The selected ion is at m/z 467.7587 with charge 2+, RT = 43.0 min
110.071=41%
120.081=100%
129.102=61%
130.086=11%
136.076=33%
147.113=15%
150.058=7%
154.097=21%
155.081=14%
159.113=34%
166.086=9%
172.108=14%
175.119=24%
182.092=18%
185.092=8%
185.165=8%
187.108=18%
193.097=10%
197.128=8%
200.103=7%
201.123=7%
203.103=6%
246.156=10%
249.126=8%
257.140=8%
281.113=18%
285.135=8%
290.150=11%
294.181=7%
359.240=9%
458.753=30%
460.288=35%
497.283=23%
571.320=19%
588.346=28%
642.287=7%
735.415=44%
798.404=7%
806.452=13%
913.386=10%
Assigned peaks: 175.119 = y1 | 246.156 = y2 | 359.240 = y3 | 460.288 = y4 | 588.346 = y5 | 735.415 = y6 | 806.452 = y7 | 200.103 = b2 | 571.320 = y5-17 | 182.092 = b2-18 | 172.108 = a2 | 458.753 = precursor-18(2+) | 120.081 = imm. F
ID: QAFQTIAR - 99%
Modifications: none; Molecular formula: C41H67N13O12; Precursor mass error: -0.4 ppm; Bond coverage: 7 of 7; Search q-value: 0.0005; Protein: Ras-related protein Rab-7a (RAB7A, A0ABI0P1G2); Position in protein: 204-211; Taxon: Bos taurus; Observed mass: 933.503 Da

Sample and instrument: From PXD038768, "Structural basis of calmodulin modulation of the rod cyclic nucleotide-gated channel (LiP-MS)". The origin of the sample is Bos taurus. Rod outer segments in LiP buffer, calmodulin titration, 5 min proteinase K or water, boiled, deoxycholate, TCEP/iodoacetamide, trypsin/Lys-C, C18 cleanup; Easy-nLC 1200 C18 120 min gradient, Orbitrap Exploris 480, 41-window DIA; pooled DDA for library. Sample conditions: material: rod outer segment membranes. Digestion: trypsin. Instrument and fragmentation method: Orbitrap Exploris 480, HCD.